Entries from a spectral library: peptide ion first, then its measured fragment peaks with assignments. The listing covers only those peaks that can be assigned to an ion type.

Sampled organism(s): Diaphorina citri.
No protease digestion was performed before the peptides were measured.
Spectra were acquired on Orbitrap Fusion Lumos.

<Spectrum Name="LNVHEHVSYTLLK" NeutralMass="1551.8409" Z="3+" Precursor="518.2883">
<mzs>110.071 129.102 130.086 136.075 147.113 187.108 200.139 211.107 215.138 228.134 237.134 242.186 249.098 260.196 267.108 351.176 365.684 366.179 373.280 415.219 449.728 458.735 464.260 465.232 474.328 480.219 480.591 480.779 503.232 512.613 512.946 531.259 536.296 540.267 545.300 581.785 590.791 593.304 604.822 613.829 637.392 647.336 654.359 663.364 702.366 711.874 713.338 720.386 724.424 730.363 823.493 829.428 960.552 1089.595 1162.562 1226.656</mzs>
<intensities>44 72 41 13 70 19 15 24 8 78 28 8 8 47 28 14 28 28 14 9 8 18 7 10 20 12 9 8 10 11 12 10 7 10 10 70 28 15 7 95 25 8 8 62 17 21 8 96 100 45 33 10 44 33 13 7</intensities>
<ann>"Imm-H" "y1-H2O+" "y1-NH3+" "Imm-Y" "y1+" "internal-VS" "a2+" "b2-NH3+" "internal-TL" "b2+" "internal-VH" "y2-H2O+" "internal-HE-H2O" "y2+" "internal-HE" "internal-NVH" "b6++" "internal-VHE" "y3+" "b7++" "b8-H2O++" "b8++" "b4+" "internal-SYTL" "y4+" "internal-NVHE" "y12+++" "y8++" "internal-VHEH" "precursor-NH3+++" "precursor-NH3+++ 13C" "b9-H2O++" "y9-H2O++" "b9++" "y9++" "b10-H2O++" "b10++" "b5+" "y10-H2O++" "y10++" "y5+" "b11++" "y11-H2O++" "y11++" "a6+" "y12-NH3++" "b6-NH3+" "y12++" "y6+" "b6+" "y7+" "b7+" "y8+" "y9+" "b10-H2O+" "y10+"</ann>
</Spectrum>
Estimated confidence: 0.99